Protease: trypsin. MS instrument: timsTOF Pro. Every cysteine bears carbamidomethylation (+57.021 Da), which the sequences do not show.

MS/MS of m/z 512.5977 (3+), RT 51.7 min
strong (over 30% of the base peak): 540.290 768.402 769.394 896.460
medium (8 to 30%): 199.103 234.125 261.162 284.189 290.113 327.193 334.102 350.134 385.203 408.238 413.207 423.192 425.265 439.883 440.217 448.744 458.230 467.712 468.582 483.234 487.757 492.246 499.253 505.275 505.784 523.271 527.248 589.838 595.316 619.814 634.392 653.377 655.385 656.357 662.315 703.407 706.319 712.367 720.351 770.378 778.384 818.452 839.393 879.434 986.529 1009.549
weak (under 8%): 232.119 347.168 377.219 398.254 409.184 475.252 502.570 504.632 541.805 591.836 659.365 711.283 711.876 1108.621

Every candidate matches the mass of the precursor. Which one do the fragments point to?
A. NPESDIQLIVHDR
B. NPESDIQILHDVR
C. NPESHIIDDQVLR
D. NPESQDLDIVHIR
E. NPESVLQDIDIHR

E, peptide NPESVLQDIDIHR. Compare the matched b and y ions: 1 for A, 1 for B, 1 for C, 2 for D and 10 for E.

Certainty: 0.99
Peak assignments: 327.193 [y5^2], 408.238 [y3-17], 413.207 [internal PESV], 425.265 [y3], 440.217 [y7-17^2], 448.744 [y7^2], 499.253 [a5], 505.275 [y8^2], 523.271 [y4-17], 527.248 [b5], 540.290 [y4], 653.377 [y5], 768.402 [b7], 879.434 [y7-17], 896.460 [y7], 1009.549 [y8], 1108.621 [y9]